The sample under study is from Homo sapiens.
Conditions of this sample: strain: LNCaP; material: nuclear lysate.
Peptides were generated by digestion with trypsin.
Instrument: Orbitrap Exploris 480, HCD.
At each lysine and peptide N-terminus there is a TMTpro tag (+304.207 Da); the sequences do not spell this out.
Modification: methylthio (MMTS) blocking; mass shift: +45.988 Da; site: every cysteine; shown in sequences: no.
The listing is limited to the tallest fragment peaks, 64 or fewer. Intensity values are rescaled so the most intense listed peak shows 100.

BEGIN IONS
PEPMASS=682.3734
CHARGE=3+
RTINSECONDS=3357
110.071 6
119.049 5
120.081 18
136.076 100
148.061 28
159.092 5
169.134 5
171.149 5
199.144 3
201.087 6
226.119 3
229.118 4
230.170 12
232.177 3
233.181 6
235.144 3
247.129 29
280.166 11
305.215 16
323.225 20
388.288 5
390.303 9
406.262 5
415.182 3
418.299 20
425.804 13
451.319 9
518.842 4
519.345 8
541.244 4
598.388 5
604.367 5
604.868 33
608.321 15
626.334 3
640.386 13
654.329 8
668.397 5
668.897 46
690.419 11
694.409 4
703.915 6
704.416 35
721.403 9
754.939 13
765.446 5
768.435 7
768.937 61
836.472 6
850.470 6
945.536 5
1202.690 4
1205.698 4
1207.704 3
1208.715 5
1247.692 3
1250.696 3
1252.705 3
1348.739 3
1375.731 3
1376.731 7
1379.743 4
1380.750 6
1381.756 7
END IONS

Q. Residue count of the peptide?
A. Its length is 13 residues.

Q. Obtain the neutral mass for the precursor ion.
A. Computed: 2044.098 Da. Method: (m/z − 1.00728) × 3.

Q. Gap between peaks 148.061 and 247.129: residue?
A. Taking the difference yields 99.068, in agreement with valine (V), residue mass 99.068.

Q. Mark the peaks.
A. [(148.061, "y1 +E"), (247.129, "y2 +V"), (418.299, "b1 +I"), (425.804, "b2^2 +K"), (518.842, "b3^2 +W"), (604.868, "b5^2 +GD"), (640.386, "b6^2 +A"), (668.897, "b7^2 +G"), (704.416, "b8^2 +A"), (768.937, "b9^2 +E"), (850.470, "b10^2 +Y"), (229.118, "y2-18"), (390.303, "a1"), (171.149, "int VV-28"), (199.144, "int VV"), (201.087, "int AE"), (136.076, "Y immonium"), (159.092, "W immonium"), (305.215, "cleaved tag")]

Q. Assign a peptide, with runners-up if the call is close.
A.
  IKWGDAGAEYVVE: secure, 99%

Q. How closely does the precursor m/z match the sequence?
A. We calculate m/z 682.3782, so the error is -7.0 ppm.

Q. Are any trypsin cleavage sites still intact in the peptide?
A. Count: 1. Location: after K2.